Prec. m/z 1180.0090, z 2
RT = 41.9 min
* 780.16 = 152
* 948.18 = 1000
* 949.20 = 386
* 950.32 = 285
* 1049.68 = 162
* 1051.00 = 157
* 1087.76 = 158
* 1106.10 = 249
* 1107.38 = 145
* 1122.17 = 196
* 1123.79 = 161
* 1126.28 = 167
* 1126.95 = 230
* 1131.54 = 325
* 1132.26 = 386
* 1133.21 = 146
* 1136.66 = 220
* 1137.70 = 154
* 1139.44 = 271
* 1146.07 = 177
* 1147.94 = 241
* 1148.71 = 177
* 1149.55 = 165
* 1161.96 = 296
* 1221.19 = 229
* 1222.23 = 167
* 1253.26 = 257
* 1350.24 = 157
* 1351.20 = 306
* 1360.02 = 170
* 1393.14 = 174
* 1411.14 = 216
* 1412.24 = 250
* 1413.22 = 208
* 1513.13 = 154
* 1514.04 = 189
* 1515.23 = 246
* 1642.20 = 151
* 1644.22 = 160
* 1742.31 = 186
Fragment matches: 780.16 -> y7, 948.18 -> y9, 949.20 -> y9 iso1, 1049.68 -> y20++, 1106.10 -> y11 or y21++, 1221.19 -> y12, 1222.23 -> y12 iso1, 1253.26 -> b11, 1350.24 -> y13, 1393.14 -> b13-H2O, 1411.14 -> b13, 1642.20 -> y15
Proposed peptide: M[+15.9949]LNDGAVEYEDGTPATESQMGK (confidence 0.90)
Precursor mass error: +1.8 ppm
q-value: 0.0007
Order not fixed by the main ion series: M1-L2, N3-V7, E8-Y9, G12-T13, P14-A15, T16-K22

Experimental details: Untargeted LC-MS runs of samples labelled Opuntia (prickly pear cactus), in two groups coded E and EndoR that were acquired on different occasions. For digestion, trypsin was used. Spectra were acquired by CID fragmentation. The fragment scans are low resolution (about ±0.5 m/z).